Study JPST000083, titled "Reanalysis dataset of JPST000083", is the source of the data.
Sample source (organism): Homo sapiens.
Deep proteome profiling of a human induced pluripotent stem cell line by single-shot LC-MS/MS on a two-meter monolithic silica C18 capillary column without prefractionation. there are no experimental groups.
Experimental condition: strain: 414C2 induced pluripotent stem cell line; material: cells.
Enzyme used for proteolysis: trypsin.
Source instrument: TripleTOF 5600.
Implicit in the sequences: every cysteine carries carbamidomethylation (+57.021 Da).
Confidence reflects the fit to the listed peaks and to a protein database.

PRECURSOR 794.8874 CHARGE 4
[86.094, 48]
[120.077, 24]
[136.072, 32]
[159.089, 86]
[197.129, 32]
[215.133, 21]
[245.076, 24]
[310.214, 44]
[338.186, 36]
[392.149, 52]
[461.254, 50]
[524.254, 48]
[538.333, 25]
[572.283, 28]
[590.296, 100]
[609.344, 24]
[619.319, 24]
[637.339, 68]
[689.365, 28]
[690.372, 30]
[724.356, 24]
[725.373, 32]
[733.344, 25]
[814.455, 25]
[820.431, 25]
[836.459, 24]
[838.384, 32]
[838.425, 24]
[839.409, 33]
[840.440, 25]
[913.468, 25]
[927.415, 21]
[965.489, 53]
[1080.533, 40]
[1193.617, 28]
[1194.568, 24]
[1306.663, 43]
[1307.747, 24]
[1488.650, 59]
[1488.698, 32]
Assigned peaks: 461.254 y3, 590.296 y4, 689.365 y5, 965.489 y7, 1193.617 y9, 1306.663 y10, 1488.698 y25++, 338.186 b3, 524.254 b5, 637.339 b6, 724.356 b7, 838.425 b8, 1488.650 b14, 572.283 y4-H2O, 619.319 b6-H2O, 927.415 b17-NH3++, 609.344 a6, 197.129 PV internal, 310.214 PVL internal, 392.149 DEF internal, 86.094 imm(L/I)
Best hit: TVHADLSNYDEDGAWPVLLDEFVEWQK, probability 0.90
Matched intensity: 60% | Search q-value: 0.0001 | Protein match: DCN1-like protein 5 (DCUN1D5, Q9BTE7) | Residues: 206-232 | Neutral mass: 3175.520 Da